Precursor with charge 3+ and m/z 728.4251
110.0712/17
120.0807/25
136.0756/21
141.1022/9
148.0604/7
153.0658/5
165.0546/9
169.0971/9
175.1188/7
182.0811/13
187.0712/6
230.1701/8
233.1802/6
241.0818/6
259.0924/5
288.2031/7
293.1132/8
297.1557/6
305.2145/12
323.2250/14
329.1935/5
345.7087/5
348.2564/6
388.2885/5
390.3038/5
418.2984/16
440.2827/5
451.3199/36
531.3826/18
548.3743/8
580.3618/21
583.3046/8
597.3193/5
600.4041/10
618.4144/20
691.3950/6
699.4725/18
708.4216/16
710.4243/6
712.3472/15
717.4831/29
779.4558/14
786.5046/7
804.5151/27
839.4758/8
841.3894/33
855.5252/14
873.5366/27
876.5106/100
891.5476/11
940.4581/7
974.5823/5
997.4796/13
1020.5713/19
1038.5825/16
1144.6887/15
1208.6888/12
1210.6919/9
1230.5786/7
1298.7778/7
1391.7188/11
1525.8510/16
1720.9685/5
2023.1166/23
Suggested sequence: (tmtpro)-IISVSSM(ox)LGVPAQEK(tmtpro)
ID confidence: 99%
Mods: a TMTpro tag on the N-terminus, oxidation on M7 and a TMTpro tag on K15
Elemental formula: C84[13C]14H169N19[15N]4O29S
Measured neutral mass: 2182.253 Da
Stretches of unproven order: L8-G9
Fragment matches:
internal-PA-CO 141.1022
internal-PA 169.0971
internal-PAQ 297.1557
cleaved tag 305.2145
y3-H2O++ 345.7087
a1+ 390.3038
b1+ 418.2984
y1+ 451.3199
b2+ 531.3826
y2+ 580.3618
b3-H2O+ 600.4041
b3+ 618.4144
y3-NH3+ 691.3950
b4-H2O+ 699.4725
y3+ 708.4216
b4+ 717.4831
y4+ 779.4558
b5-H2O+ 786.5046
b5+ 804.5151
b6-H2O+ 873.5366
y5+ 876.5106
b6+ 891.5476
b7-CH4SO+ 974.5823
b7-H2O+ 1020.5713
b7+ 1038.5825
b9-CH4SO+ 1144.6887
b9+ 1208.6888

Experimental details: Organism of origin: Rattus norvegicus. Sample details: material: hippocampus; time: aged (70 weeks old at start); tmt mix: ethanol gavage and water gavage rats; fraction: 14. The protease here was trypsin. Data acquired on Q Exactive HF.